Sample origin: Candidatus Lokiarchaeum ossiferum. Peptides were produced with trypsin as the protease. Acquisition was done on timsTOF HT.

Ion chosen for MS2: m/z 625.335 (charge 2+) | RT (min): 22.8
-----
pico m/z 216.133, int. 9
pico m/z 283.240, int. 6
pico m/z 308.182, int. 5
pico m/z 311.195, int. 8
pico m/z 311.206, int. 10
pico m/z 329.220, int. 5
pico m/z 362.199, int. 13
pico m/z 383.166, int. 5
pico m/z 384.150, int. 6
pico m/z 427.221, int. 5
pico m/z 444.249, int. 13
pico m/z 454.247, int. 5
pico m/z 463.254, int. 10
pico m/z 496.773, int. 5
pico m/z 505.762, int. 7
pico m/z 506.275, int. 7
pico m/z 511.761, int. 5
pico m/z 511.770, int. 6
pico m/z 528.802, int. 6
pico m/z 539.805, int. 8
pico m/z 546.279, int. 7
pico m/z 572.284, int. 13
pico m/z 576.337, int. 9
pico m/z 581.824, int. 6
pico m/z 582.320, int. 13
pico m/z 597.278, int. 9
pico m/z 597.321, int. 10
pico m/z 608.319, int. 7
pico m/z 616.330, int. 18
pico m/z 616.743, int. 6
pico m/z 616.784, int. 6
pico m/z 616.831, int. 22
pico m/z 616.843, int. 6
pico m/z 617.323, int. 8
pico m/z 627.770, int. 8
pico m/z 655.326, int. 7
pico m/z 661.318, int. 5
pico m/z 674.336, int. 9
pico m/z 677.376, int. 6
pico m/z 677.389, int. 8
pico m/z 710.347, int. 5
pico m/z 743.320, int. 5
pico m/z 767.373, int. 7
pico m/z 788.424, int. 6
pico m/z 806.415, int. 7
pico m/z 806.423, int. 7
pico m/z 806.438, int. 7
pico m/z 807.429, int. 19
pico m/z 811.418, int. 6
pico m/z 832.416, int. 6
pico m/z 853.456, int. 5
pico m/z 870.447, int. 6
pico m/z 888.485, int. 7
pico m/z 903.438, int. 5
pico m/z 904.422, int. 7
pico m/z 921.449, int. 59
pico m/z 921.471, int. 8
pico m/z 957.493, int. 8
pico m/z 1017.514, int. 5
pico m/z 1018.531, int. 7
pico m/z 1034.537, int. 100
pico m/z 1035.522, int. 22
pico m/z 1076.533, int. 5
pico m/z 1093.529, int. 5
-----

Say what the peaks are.
  362.20 y3
  463.25 y4
  576.34 y5
  677.39 y6
  806.42 y7
  921.45 y8
  1034.54 y9
  581.82 y10++
  216.13 b2
  329.22 b3
  444.25 b4
  674.34 b6
  888.49 b8
  788.42 y7-H2O
  903.44 y8-H2O
  904.42 y8-NH3
  1017.51 y9-NH3
  311.21 b3-H2O
  427.22 b4-NH3
  870.45 b8-H2O
  957.49 b9-H2O
  616.33 prec-H2O++
  616.83 prec-NH3++

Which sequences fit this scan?
SKLDETLTSQK
Assignment confidence: 99%

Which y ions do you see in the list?
y3, y4, y5, y6, y7, y8, y9 and y10.